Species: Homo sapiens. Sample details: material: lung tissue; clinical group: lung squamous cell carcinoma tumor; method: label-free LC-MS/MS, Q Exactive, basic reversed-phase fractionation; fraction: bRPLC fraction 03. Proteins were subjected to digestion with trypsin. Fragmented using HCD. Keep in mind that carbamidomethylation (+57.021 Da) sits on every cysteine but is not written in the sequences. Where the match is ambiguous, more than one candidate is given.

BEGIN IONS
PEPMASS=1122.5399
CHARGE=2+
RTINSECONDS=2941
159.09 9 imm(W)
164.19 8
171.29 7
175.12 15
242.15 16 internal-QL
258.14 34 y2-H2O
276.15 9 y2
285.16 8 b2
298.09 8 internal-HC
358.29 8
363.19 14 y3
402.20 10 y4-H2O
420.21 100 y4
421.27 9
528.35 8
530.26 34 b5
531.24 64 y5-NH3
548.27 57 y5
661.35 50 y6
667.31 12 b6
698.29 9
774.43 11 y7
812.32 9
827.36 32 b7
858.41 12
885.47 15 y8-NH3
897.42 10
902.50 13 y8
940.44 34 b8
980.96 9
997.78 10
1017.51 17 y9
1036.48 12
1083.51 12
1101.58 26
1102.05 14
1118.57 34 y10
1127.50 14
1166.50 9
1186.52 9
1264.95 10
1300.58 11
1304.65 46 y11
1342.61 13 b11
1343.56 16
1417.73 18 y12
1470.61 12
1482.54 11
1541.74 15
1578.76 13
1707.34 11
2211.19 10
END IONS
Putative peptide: [Carbamyl]-LQSGTHCLWTDQLLQGSEK
Assignment confidence: 0.99
PTMs: carbamylation on the N-terminus
Formula: C95H150N28O33S
Bond coverage: 14 of 18
Neutral mass: 2243.065 Da
Order not shown by the fragments: L1-Q2, S3-T5, E18-K19